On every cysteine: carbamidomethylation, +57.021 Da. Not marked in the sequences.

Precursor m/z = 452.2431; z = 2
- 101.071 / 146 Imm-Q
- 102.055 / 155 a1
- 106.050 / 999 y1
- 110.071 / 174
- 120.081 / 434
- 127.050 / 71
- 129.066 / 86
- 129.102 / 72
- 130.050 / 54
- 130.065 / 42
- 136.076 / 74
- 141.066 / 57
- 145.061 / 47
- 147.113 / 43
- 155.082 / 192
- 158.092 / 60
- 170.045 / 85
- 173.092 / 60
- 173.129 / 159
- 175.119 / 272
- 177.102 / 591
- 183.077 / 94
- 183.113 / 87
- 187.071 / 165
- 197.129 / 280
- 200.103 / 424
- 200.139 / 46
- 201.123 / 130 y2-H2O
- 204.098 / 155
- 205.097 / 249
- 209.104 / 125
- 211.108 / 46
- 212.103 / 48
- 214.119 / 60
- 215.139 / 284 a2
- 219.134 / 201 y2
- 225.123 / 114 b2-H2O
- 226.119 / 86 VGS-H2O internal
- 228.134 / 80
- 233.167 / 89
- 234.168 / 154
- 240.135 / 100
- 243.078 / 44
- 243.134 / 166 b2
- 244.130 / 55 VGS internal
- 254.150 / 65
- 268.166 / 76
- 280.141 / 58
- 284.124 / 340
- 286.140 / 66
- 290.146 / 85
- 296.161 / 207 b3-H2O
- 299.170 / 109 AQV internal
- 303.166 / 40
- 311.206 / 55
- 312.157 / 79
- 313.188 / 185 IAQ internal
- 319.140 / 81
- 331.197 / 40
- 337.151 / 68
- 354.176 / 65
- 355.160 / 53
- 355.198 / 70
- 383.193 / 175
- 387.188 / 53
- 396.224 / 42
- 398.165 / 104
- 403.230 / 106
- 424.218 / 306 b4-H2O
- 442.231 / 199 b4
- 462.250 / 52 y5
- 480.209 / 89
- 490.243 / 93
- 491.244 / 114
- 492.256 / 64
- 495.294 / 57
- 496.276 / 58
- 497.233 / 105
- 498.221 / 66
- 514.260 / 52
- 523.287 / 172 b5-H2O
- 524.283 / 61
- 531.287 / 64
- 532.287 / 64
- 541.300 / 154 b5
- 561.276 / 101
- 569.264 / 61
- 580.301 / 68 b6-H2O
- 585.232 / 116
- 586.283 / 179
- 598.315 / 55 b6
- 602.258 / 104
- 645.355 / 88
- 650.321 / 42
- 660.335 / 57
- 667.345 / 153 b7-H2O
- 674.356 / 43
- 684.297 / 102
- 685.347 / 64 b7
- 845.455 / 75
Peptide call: EIAQVGSIS
Confidence: confident, 99%
Modified residues: none; Calculated mass: 902.4709 Da; Matched intensity: 33%; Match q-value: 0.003; Taxon: Burkholderia thailandensis; Precursor neutral mass: 902.472 Da; Cleavage: one end was not made by the enzyme; Order not fixed by the main ion series: E1-I2, A3-Q4

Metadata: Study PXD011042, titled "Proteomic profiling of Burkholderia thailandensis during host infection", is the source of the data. Organisms in this study: Homo sapiens and Burkholderia thailandensis. Enzyme: trypsin. The experiment used Q Exactive as its mass spectrometer.